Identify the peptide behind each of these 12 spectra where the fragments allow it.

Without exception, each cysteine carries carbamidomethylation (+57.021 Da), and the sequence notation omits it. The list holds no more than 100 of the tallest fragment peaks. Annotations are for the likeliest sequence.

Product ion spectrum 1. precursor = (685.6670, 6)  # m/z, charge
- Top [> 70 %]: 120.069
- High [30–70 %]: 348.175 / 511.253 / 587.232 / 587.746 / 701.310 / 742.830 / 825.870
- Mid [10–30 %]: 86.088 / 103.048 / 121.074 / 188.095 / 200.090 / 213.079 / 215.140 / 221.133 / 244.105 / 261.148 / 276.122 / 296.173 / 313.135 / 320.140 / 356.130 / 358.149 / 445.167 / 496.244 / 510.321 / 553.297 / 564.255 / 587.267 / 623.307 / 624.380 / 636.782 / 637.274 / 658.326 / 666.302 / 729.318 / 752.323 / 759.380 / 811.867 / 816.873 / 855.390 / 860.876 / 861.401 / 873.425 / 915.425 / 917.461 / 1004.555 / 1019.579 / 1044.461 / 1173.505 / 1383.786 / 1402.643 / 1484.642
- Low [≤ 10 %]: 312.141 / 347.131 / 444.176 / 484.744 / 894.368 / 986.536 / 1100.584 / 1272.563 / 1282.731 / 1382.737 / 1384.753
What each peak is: y4+ 511.253, b16+++ 637.274, y5+ 658.326, y7+ 873.425, y7-H2O+ 855.390, y6+ 759.380, y8-H2O++ 484.744, y19++ 1100.584
Match: (+42.01)-PEEVHHGEEEVETFAFQAEIAQLM(+15.99)SLIINTFYSNK (toss-up, 45%); alternatively PEEVHHGEEEVETFAFQAEIAQLM(+15.99)SLIINTFYSNK(+42.01) (long shot, 10%)
Positional isomers that this scan does not fully resolve.

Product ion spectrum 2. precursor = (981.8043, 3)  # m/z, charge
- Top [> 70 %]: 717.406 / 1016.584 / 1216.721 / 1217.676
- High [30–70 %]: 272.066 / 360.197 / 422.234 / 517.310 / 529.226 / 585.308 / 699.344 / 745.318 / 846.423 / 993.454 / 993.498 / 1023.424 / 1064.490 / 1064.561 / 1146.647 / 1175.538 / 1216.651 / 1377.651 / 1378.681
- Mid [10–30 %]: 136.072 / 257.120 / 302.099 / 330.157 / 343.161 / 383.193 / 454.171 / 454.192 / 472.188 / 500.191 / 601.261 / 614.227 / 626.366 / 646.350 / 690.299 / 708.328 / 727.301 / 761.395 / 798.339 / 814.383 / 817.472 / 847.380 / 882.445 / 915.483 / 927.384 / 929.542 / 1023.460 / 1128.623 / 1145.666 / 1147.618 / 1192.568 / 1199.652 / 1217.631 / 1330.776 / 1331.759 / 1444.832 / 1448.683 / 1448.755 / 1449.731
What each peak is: y6+ 699.344, y9+ 1064.490, b2-H2O+ 272.066, y10-NH3+ 1175.538, y12+ 1377.651, y8+ 993.454, b9+ 1023.424, b4-H2O+ 472.188, y13+ 1448.683, b6-H2O+ 690.299, y10+ 1192.568
Match: ECVTFAADEPVYIAGQQAFFNYSTSK (very likely, 90%)
Explained intensity: 18%; Stretches of unproven order: E1-E9, P10-I13, G15-Q16, N21-K26

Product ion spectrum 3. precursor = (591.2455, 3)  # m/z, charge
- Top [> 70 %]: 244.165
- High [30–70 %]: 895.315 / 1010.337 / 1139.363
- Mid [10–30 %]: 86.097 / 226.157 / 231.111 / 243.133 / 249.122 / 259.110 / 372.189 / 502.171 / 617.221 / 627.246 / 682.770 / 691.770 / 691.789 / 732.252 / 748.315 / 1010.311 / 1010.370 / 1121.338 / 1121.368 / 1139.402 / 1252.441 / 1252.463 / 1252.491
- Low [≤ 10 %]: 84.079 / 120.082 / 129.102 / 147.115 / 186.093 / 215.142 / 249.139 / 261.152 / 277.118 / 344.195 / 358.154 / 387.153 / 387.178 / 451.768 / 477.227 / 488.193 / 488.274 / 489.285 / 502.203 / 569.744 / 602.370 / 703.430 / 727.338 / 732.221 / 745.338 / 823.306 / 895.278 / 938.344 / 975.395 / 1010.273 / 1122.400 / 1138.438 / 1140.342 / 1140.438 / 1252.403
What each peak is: y2+ 244.165, a2+ 249.122, y11++ 691.770, imm L/I 86.097, y10++ 627.246, y2-H2O+ 226.157, b3-H2O+ 372.189, y12++ 748.315, y11-H2O++ 682.770, b2-H2O+ 259.110, imm F 120.082, b2+ 277.118, y9++ 569.744, y1+ 147.115, imm K-NH3 84.079, y1-H2O+ 129.102, y6+ 745.338, y8+ 975.395, y6-H2O+ 727.338
Match: EFLEDYDDDRDDPK (near certain, 99%)
Explained intensity: 38%; Stretches of unproven order: E1-F2, D9-D12

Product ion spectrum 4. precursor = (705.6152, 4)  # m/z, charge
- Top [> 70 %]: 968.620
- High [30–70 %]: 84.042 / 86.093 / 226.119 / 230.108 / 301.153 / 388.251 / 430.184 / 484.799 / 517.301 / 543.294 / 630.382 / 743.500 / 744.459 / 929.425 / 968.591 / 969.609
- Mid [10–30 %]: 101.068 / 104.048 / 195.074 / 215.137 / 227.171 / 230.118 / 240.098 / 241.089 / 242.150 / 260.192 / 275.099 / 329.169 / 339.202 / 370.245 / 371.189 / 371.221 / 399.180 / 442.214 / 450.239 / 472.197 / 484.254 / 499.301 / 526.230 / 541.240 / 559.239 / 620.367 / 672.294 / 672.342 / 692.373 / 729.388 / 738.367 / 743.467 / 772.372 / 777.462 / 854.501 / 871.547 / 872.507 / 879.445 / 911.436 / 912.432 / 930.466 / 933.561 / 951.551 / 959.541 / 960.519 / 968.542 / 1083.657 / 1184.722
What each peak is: y8+ 968.591, y4+ 517.301, y5+ 630.382, b8+ 929.425, y8++ 484.799, b3+ 301.153, y3+ 388.251, y3-NH3+ 371.221, y3-H2O+ 370.245, y7-NH3+ 854.501, y8-NH3+ 951.551, y12-NH3++ 729.388, y2+ 260.192, y6+ 743.467, b2+ 230.118, int(PQL) 339.202
Match: TQAEIEQEMATLQYTNPQLLEQLK (very likely, 90%)
Explained intensity: 31%; Stretches of unproven order: T1-Q2, E4-E8, M9-N16, P17-Q18, L23-K24

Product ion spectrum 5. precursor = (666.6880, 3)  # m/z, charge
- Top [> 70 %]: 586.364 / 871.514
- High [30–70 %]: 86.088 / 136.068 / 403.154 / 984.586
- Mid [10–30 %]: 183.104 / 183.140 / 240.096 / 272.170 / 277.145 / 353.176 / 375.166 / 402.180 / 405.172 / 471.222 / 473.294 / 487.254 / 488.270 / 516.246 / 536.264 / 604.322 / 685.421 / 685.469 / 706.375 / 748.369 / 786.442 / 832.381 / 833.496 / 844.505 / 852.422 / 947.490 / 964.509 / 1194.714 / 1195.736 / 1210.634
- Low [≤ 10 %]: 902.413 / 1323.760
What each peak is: y5+ 586.364, y8+ 871.514, b3+ 403.154, y9+ 984.586, b4+ 516.246, y11+ 1194.714, a3+ 375.166, int(LCQ) 402.180, y6+ 685.421, b2+ 240.096
Match: (-17.03)-QQYLCQPLLDAVLANIR (very likely, 90%)
Explained intensity: 45%; Stretches of unproven order: Q1-Q2, C5-Q6, P7-L8, D10-A11, L13-R17

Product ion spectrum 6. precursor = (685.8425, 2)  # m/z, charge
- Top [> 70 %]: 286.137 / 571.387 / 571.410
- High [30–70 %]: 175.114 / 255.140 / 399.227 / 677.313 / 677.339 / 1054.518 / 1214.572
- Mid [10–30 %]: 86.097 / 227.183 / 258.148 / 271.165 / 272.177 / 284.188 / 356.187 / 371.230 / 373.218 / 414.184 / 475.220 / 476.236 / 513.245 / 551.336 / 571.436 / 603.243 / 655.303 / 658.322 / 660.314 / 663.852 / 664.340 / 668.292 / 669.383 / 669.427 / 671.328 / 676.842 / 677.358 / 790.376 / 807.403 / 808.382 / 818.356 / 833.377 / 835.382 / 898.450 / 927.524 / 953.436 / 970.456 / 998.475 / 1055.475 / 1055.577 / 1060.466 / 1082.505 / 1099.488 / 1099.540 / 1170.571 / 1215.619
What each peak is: y9+ 1054.518, y2-NH3+ 255.140, parent-NH3++ 677.313, y10+ 1214.572, b7-NH3+ 818.356, b9+ 1099.488, b7+ 835.382, y3-NH3+ 356.187, y3+ 373.218, y2+ 272.177, parent-H2O++ 676.842, y7+ 898.450
Match: RCGVQSFYTPR (near certain, 99%)
Explained intensity: 21%; Stretches of unproven order: G3-V4, Q5-F7, P10-R11

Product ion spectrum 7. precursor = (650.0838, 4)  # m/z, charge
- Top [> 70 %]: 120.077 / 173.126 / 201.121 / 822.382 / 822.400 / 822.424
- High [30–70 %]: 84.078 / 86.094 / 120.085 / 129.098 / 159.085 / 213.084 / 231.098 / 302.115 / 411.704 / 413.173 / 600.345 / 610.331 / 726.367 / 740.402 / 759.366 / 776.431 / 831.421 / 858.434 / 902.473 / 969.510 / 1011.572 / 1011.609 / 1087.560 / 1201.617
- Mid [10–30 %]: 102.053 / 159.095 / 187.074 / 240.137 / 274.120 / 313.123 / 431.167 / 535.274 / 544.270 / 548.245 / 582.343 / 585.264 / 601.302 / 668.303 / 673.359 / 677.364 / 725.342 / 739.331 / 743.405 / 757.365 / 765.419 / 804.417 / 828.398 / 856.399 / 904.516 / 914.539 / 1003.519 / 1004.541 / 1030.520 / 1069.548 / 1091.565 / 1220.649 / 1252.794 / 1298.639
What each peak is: y7+ 822.400, imm L/I 86.094, y5+ 610.331, y7++ 411.704, b8+ 831.421, b6+ 600.345, b11++ 544.270, b10+ 1030.520, y11+ 1298.639, y6+ 725.342, b11-H2O++ 535.274
Match: KLTAGEACAQGLVTEVFPDSTFQK (very likely, 90%)
Explained intensity: 20%; Stretches of unproven order: K1-E6, A7-C8, A9-Q10, L12-V13, T14-F17, S20-K24

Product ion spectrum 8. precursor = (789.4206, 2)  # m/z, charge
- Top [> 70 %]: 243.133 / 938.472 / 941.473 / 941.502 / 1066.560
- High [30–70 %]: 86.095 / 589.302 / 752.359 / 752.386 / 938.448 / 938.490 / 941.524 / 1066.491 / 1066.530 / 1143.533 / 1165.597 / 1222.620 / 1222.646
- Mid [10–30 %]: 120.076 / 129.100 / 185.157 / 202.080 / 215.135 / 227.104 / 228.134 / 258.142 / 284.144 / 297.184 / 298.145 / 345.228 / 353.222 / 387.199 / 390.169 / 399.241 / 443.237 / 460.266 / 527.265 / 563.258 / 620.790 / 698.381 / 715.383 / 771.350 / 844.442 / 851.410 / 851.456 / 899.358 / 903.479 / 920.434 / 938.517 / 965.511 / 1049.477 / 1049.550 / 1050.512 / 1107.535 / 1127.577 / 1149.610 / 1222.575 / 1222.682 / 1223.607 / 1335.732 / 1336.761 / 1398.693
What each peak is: b2+ 243.133, y6+ 752.359, y11+ 1222.620, y10+ 1165.597, y9+ 1066.530, imm L/I 86.095, y8+ 938.448, y5+ 589.302, y3+ 345.228, y9-NH3+ 1049.477, y4-NH3+ 443.237
Match: LEIGVQSVYEDVAR (near certain, 99%)
Explained intensity: 24%; Stretches of unproven order: L1-E2, S7-V8, E10-D11, V12-R14

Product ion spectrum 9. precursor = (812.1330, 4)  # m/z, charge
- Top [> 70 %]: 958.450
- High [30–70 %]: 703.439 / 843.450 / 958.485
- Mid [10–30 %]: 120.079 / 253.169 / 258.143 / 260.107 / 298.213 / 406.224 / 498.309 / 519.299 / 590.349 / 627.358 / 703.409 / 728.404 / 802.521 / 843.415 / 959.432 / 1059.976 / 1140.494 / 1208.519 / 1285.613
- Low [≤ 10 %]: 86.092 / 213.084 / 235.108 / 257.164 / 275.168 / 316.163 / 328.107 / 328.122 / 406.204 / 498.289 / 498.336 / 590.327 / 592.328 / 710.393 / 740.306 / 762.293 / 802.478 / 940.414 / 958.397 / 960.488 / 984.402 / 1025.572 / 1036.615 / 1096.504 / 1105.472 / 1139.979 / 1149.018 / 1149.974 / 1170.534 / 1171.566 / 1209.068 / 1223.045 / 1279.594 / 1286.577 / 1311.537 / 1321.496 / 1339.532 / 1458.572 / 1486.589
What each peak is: b8+ 958.450, y4+ 519.299, y6+ 703.409, y2-NH3+ 258.143, imm F 120.079, b2-NH3+ 253.169, b7+ 843.415, b5+ 627.358, int(LAL) 298.213, b4+ 498.309, b6+ 728.404, y2+ 275.168, b19++ 1105.472, y7+ 802.478, y3+ 406.204, y5+ 590.327, b6-H2O+ 710.393, b20-H2O++ 1139.979, b10+ 1170.534, y2-H2O+ 257.164
Match: IRLDETDDPDDYGDRESGCSFVLALMQK (very likely, 90%)
Explained intensity: 42%; Stretches of unproven order: I1-D4, P9-D10, D11-C19, S20-F21, Q27-K28

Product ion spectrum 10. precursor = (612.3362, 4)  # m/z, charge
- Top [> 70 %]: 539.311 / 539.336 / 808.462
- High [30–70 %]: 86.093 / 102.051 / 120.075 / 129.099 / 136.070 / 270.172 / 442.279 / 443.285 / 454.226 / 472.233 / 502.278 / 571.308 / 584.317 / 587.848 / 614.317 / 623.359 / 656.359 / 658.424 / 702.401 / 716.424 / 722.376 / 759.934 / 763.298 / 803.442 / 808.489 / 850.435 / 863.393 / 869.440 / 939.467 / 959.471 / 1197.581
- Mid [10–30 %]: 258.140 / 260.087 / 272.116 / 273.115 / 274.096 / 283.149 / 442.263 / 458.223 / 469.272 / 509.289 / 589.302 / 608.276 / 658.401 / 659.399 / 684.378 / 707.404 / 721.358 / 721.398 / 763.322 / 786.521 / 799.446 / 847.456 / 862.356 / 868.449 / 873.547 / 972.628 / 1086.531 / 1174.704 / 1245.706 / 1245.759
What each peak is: y16++ 808.462, y16+++ 539.311, y15++ 759.934, y12++ 623.359, b7+ 702.401, y14++ 716.424, y11++ 587.848, y6+ 658.424, b5+ 502.278, y7+ 786.521, y9+ 972.628, y8+ 873.547
Match: MGTLVSLEPSSVASDVSKPVLTTK (very likely, 90%)
Explained intensity: 25%; Stretches of unproven order: M1-V5, S6-L7, S11-V12, S14-D15, P19-K24

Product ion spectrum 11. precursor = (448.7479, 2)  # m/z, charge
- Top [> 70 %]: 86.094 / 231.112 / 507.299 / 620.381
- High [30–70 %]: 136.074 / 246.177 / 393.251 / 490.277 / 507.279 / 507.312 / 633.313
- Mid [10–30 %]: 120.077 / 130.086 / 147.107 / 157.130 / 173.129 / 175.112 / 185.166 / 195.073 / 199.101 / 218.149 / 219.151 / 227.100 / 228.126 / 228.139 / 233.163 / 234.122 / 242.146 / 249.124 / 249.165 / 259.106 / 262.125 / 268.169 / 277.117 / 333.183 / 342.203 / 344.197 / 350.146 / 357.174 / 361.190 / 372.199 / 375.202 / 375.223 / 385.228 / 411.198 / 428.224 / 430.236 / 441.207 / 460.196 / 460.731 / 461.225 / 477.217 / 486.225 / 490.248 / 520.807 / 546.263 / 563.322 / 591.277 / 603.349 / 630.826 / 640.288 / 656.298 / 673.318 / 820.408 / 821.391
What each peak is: y4+ 507.299, imm L/I 86.094, y5+ 620.381, y3+ 393.251, b5-H2O+ 633.313, y2+ 246.177, a2+ 249.124, int(NFV) 361.190, b2-H2O+ 259.106, y5-NH3+ 603.349, b3-H2O+ 372.199, int(FIN) 375.202, y1-NH3+ 130.086, b2+ 277.117
Match: EFINFVK (near certain, 98%)
Explained intensity: 35%; Stretches of unproven order: E1-F2, V6-K7

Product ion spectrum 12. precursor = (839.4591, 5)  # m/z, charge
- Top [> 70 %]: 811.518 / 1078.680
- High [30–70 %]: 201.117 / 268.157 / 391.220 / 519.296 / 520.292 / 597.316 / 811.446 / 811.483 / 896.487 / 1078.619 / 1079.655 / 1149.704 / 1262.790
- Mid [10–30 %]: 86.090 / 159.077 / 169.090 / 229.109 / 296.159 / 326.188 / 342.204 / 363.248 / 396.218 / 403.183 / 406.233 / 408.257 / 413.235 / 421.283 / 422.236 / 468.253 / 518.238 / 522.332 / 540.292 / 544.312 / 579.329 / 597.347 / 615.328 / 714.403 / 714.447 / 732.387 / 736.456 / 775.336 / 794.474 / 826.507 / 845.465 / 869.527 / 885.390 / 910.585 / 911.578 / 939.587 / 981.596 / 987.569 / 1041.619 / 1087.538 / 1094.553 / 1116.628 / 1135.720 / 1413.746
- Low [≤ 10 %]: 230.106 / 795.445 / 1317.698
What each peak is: y8+ 811.483, y11+ 1078.619, b6-H2O+ 597.316, b4+ 413.235, b3+ 342.204, y8++ 406.233, b10-H2O+ 987.569, y5+ 544.312, y10+ 981.596, b6+ 615.328
Match: DILATTPPPVQPPILTITCPTFGDWAQLAPAVPGLQGALR (toss-up, 60%)

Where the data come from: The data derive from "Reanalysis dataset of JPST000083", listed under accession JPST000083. Sampled organism(s): Homo sapiens. Deep proteome profiling of a human induced pluripotent stem cell line by single-shot LC-MS/MS on a two-meter monolithic silica C18 capillary column without prefractionation. there are no experimental groups. The proteins had been digested by trypsin. Acquisition was done on TripleTOF 5600.